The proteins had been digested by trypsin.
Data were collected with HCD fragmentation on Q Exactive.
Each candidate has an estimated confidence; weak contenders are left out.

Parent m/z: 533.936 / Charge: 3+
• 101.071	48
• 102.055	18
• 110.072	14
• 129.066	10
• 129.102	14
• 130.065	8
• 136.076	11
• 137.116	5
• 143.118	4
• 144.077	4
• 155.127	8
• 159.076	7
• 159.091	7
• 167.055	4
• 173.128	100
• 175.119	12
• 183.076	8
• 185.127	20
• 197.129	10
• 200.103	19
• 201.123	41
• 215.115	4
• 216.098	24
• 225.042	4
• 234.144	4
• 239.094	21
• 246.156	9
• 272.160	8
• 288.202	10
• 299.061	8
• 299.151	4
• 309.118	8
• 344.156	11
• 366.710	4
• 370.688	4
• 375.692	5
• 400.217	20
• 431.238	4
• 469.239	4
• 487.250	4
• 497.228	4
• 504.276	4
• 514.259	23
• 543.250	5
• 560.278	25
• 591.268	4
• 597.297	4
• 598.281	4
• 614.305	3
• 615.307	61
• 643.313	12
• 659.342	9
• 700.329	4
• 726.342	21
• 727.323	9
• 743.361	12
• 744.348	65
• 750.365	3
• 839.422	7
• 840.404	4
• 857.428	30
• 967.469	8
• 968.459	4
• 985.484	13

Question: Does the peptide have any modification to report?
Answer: Yes, the peptide is modified: a heavy SILAC label on R14.

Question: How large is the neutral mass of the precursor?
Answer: 1598.786 Da, from (m/z − 1.00728) × 3.

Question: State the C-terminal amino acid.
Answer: Arginine, symbol R.

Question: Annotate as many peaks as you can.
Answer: 185.13 is y1 +R[Label:13C(6)15N(4)], 514.26 is y4 +NSQ, 744.35 is y6 +ET, 857.43 is y7 +L, 201.12 is b2 +TV, 272.16 is b3 +A, 400.22 is b4 +Q, 487.25 is b5 +S, 615.31 is b6 +Q, 743.36 is b7 +Q, 985.48 is b9 +LE, 497.23 is y4-NH3, 299.15 is y5-H2O^2, 727.32 is y6-NH3, 840.40 is y7-NH3, 469.24 is b5-H2O, 597.30 is b6-H2O, 598.28 is b6-NH3, 726.34 is b7-NH3, 839.42 is b8-NH3, 968.46 is b9-NH3, 173.13 is a2, 200.10 is int(AQ), 216.10 is int(QS), 344.16 is int(QSQ), 101.07 is immonium Q, 102.06 is immonium E

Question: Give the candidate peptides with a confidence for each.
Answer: TVAQSQQLETNSQR[Label:13C(6)15N(4)] (very high, 99%)

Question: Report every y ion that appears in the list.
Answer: y1, y4, y6 and y7.

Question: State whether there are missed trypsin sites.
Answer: None.

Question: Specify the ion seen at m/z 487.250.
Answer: What appears at m/z 487.250 is b5, namely the first 5 residues (TVAQS), charge 1+.